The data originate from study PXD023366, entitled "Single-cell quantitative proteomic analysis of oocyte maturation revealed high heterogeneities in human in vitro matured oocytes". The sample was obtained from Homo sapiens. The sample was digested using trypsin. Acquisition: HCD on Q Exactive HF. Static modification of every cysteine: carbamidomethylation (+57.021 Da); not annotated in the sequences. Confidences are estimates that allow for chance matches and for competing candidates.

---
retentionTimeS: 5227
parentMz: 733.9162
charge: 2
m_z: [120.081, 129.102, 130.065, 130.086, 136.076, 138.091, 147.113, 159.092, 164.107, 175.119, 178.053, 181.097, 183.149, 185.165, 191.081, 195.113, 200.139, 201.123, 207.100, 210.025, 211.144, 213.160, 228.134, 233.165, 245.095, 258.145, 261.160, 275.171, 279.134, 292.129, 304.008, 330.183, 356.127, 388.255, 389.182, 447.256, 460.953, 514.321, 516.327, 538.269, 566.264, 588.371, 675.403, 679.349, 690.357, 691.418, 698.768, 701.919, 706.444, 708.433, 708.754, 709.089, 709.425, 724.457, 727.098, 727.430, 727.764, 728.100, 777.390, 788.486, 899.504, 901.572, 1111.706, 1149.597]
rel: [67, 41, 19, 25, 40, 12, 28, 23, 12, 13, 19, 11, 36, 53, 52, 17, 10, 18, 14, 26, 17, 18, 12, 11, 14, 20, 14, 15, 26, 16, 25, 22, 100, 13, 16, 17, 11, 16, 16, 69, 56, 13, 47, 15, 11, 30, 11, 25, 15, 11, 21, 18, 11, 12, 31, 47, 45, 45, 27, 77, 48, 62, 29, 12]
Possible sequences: {"[Gln->pyro-Glu]-QPM[Oxidation]PIILSSLLQK": 0.99}
Modifications: cyclisation to pyroglutamate on the N-terminus and oxidation on M3
Chemical formula: C67H115N15O19S
Theoretical neutral mass: 1465.8214 Da
Error: -2.4 ppm
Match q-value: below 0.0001
Source protein: NACHT, LRR and PYD domains-containing protein 9 (NLRP9, Q7RTR0)
Protein's organism: Homo sapiens
Order not fixed by the main ion series: Q1-M3, P4-I5, S9-L10
Interpreted peaks: {"y1-H2O": 129.102, "y1-NH3": 130.086, "y1": 147.113, "a2": 181.097, "b2-H2O": 191.081, "y2-NH3": 258.145, "y2": 275.171, "b3-CH4SO": 292.129, "b3": 356.127, "y3": 388.255, "b4-CH4SO": 389.182, "a5": 538.269, "b5": 566.264, "y5": 588.371, "y6": 675.403, "b6": 679.349, "p-CH4SO 2+": 701.919, "y7": 788.486, "y8": 901.572, "y10": 1111.706}